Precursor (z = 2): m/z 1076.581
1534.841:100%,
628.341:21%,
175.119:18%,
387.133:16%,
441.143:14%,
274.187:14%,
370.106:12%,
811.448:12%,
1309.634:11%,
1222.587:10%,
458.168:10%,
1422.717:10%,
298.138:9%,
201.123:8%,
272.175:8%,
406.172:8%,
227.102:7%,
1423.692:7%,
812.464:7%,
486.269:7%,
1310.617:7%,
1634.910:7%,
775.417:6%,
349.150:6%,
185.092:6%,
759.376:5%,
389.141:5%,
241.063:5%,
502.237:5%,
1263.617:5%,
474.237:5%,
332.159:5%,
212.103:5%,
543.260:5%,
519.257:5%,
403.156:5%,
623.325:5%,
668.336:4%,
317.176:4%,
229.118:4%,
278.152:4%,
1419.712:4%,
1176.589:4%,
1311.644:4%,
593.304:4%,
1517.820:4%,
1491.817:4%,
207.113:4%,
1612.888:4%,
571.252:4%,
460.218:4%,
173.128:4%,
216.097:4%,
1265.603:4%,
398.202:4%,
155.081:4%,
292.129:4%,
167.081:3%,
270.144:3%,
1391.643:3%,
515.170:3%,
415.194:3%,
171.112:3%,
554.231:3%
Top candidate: NSFGLVPTQALNVPTPLMPR
Confidence: fairly confident
Lower-ranked matches: none in contention
Matched intensity: 35%; Neutral mass: 2151.147 Da
Ions assigned: y14 1534.841, y1 175.119, y7 811.448, y2 272.175, b4 406.172, b3 349.150, b4-17 389.141, b5 519.257, y14-17 1517.820, internal PTQA 398.202, internal SFG 292.129

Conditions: This sample is of Schistosoma mansoni origin. Sample details: material: male posterior third (back end); time: adult, 45 days after mouse infection; sex: male. Cleaved with trypsin.